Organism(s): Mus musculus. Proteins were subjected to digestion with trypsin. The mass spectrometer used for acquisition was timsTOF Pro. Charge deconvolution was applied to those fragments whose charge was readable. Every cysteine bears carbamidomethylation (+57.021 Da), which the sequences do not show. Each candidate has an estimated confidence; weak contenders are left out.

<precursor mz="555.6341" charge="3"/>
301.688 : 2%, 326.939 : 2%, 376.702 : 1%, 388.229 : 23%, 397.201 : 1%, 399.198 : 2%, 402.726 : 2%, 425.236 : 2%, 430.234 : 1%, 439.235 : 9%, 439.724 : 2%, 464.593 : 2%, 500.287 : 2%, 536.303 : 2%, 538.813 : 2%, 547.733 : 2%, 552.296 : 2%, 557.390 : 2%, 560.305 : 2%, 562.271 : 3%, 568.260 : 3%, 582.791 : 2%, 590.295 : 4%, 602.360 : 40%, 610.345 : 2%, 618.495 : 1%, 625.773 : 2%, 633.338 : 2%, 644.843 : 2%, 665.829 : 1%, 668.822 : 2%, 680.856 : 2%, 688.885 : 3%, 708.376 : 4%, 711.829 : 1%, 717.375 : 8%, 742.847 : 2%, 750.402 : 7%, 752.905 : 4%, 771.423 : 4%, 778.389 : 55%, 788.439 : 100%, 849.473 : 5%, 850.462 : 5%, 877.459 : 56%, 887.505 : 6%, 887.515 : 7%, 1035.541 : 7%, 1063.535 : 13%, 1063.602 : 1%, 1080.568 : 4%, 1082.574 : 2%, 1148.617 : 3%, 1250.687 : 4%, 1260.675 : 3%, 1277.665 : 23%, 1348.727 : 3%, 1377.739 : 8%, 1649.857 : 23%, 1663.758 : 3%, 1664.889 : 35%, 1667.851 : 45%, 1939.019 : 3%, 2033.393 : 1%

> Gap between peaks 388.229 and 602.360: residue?
The distance between the peaks is 214.131, which fits the residue mass of lysine (K) with hydroxyisobutyrylation, 214.132.

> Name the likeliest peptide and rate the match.
MIHEGPLVWK[hydroxyisobutyryl]VNR - 90%

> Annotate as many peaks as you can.
* 788.44 = y5
* 877.46 = b8
* 778.39 = b7
* 602.36 = y4
* 1664.89 = precursor
* 1277.67 = b10
* 388.23 = y3
* 1063.54 = b9
* 439.24 = b8(2+)
* 1035.54 = a9
* 887.51 = y6
* 771.42 = y5-NH3
* 568.26 = b5
* 500.29 = internal-VWK[hydroxyisobutyryl]
* 301.69 = y4(2+)

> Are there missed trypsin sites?
No missed sites.

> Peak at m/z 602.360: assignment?
Peak m/z 602.360 -> y4: the last 4 residues (KVNR), charge 1+.